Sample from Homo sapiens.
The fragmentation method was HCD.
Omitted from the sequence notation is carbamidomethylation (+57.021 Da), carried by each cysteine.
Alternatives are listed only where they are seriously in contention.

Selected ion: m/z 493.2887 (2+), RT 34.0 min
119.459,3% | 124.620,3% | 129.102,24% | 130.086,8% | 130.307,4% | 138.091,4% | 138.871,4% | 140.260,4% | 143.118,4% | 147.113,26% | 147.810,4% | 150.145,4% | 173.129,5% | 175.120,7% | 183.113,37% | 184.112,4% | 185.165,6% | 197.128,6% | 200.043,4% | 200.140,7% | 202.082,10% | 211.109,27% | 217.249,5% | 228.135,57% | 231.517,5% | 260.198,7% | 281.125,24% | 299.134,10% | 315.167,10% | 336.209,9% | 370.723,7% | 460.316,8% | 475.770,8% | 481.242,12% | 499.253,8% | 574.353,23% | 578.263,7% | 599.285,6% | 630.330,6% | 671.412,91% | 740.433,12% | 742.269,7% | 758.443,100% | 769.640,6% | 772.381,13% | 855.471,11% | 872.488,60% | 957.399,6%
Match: LNSPNSILK [secure]
PTMs: none
Precursor mass error: +2.5 ppm
Explained intensity: 72%
Cleavages seen: 7 of 8
Precursor neutral mass: 984.563 Da
Order taken from the database: S6-I7
Matched peaks: 758.443 (y7) | 671.412 (y6) | 872.488 (y8) | 228.135 (b2) | 211.109 (b2-NH3) | 147.113 (y1) | 281.125 (int NSP-H2O) | 129.102 (y1-H2O) | 574.353 (y5) | 740.433 (y7-H2O) | 299.134 (int NSP) | 202.082 (int NS) | 315.167 (b3) | 336.209 (y6^2+) | 460.316 (y4) | 130.086 (y1-NH3) | 260.198 (y2) | 200.140 (a2) | 370.723 (y7-H2O^2+)